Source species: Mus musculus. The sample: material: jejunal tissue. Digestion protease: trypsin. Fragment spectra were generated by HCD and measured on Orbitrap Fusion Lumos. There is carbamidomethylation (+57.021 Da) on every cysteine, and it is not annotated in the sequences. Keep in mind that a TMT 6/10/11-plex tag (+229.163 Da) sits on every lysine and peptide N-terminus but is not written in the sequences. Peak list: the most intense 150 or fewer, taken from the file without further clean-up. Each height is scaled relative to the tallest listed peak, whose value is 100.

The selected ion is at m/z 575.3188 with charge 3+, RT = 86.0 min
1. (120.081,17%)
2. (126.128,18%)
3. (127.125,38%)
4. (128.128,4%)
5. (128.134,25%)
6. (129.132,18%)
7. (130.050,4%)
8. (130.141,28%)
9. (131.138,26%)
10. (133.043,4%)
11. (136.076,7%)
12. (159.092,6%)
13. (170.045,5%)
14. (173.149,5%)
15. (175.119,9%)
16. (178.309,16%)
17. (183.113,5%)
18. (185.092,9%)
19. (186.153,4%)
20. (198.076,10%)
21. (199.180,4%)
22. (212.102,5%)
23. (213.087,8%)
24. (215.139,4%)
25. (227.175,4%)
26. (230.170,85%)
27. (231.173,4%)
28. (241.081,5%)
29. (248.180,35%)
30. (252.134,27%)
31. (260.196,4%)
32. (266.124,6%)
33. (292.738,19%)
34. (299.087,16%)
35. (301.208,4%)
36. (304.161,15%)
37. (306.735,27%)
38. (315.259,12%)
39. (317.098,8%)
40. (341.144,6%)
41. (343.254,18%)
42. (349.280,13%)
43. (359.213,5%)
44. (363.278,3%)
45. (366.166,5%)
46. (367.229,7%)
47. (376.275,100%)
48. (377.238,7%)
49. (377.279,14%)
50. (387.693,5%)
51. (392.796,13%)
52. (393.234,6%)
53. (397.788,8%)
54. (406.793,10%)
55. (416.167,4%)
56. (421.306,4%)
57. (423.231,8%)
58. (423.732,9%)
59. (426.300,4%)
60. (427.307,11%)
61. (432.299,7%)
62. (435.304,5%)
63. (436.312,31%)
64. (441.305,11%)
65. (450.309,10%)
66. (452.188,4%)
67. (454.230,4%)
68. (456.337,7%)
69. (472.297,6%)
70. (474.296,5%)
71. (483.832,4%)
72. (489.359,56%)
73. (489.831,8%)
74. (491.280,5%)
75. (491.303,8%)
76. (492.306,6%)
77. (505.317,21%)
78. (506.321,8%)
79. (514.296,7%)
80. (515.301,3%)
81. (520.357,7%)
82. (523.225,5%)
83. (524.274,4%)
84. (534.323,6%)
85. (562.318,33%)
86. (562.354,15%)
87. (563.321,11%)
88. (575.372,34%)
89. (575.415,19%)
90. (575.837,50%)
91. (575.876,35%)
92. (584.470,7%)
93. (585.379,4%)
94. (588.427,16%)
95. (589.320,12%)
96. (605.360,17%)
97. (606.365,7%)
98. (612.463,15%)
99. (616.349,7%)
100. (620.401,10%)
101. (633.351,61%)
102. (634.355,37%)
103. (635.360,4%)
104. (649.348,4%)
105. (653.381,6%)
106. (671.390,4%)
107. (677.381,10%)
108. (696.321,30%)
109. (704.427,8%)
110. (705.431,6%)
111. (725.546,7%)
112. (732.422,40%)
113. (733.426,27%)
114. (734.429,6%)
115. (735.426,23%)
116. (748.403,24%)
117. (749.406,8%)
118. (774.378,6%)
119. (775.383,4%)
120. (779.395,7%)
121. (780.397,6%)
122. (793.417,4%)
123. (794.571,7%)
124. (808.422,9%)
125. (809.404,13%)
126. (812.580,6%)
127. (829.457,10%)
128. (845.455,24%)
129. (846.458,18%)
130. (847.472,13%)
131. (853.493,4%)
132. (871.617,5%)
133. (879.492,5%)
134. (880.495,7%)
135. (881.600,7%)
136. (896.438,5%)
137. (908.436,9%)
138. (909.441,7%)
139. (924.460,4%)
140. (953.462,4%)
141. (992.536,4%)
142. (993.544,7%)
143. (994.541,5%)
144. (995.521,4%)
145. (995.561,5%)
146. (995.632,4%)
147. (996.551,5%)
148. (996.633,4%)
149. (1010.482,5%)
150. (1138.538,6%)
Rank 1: FGGAAVFPDQEK (0.99)
PTMs: only the fixed ones
Formula: C74[13C]8H124N16[15N]2O22
Calculated mass: 1722.9347 Da
Precursor mass error: -0.1 ppm
Matched intensity: 42%
Bonds covered: 9 of 11
Species: Mus musculus
Neutral mass: 1722.935 Da
Order not shown by the fragments: D9-Q10
Explained peaks: y1 376.275, y2 505.317, y4 748.403, y5 845.455, y5^2+ 423.231, b1 377.238, b3 491.280, b4 562.318, b5 633.351, b6 732.422, b7 879.492, y3-NH3 616.349, a4 534.323, a5 605.360, a6 704.427, int(PDQ) 341.144, imm(F) 120.081, cleaved tag 230.170, reporter ion 126.128, reporter ion 127.125, reporter ion 128.128, reporter ion 128.134, reporter ion 129.132, reporter ion 130.141, reporter ion 131.138, cleaved tag isotope 231.173, y1 isotope 377.279, y5^2+ isotope 423.732, y2 isotope 506.321, b4 isotope 563.321, a5 isotope 606.365, b5 isotope 634.355, b5 2nd isotope 635.360, a6 isotope 705.431, b6 isotope 733.426, b6 2nd isotope 734.429, y4 isotope 749.406, y5 isotope 846.458